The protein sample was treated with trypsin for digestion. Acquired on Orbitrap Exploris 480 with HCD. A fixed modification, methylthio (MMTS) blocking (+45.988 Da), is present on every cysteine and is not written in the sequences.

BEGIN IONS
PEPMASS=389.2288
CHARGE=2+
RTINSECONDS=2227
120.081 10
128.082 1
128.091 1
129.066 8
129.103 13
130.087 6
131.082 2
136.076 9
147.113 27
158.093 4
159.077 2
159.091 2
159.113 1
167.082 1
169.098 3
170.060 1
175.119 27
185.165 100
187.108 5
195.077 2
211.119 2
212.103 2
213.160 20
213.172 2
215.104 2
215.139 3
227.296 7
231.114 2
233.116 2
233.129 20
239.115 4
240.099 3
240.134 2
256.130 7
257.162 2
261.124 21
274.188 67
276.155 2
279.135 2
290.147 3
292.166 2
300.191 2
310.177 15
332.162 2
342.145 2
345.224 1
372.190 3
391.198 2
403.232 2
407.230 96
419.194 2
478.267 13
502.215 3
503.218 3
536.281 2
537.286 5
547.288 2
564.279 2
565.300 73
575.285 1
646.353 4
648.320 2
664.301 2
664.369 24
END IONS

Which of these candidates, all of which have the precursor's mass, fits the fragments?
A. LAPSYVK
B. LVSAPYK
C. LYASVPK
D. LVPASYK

B fits best. Matched fragment ions of the b and y series: 2 for A, 8 for B, 2 for C and 5 for D.

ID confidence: 98%
Assigned peaks: y1-H2O (129.103), y1-NH3 (130.087), internal SA-CO (131.082), Y immonium (136.076), y1 (147.113), internal SA (159.077), internal VS-CO (159.113), internal AP (169.098), a2 (185.165), internal VS (187.108), b2 (213.160), internal PY-CO (233.129), internal SAP (256.130), internal PY (261.124), y2-H2O (292.166), b3 (300.191), y2 (310.177), internal APY (332.162), y3 (407.230), internal SAPY (419.194), y4 (478.267), y5-H2O (547.288), y5 (565.300), y6-H2O (646.353), y6 (664.369)